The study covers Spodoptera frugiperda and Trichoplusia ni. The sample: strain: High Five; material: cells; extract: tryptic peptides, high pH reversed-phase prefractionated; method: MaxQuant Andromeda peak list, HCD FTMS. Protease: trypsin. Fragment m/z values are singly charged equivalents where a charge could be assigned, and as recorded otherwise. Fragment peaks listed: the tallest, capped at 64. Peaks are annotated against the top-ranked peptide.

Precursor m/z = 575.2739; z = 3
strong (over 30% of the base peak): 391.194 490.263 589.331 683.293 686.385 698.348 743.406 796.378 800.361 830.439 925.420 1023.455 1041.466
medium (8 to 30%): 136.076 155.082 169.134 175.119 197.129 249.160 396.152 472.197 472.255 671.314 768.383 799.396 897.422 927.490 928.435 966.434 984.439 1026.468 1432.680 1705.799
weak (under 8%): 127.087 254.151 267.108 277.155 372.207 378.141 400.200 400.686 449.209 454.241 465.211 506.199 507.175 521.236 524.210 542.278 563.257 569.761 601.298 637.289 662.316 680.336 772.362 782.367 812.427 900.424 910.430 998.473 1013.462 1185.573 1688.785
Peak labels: y4 at 472.26 | y5 at 601.30 | y6 at 698.35 | y7 at 799.40 | y7^2 at 400.20 | y8 at 928.44 | b4 at 472.20 | b6 at 683.29 | b7 at 796.38 | b8 at 925.42 | b9 at 1026.47 | y4-H2O at 454.24 | y6-H2O at 680.34 | y7-NH3 at 782.37 | y7-H2O^2 at 391.19 | y8-H2O at 910.43 | a7 at 768.38 | a8 at 897.42 | a9 at 998.47 | int(TPEH) at 465.21
Top candidate: C(pyrocam)TARPNLETPEHTSK
Confidence: 70%
Measured neutral mass: 1722.800 Da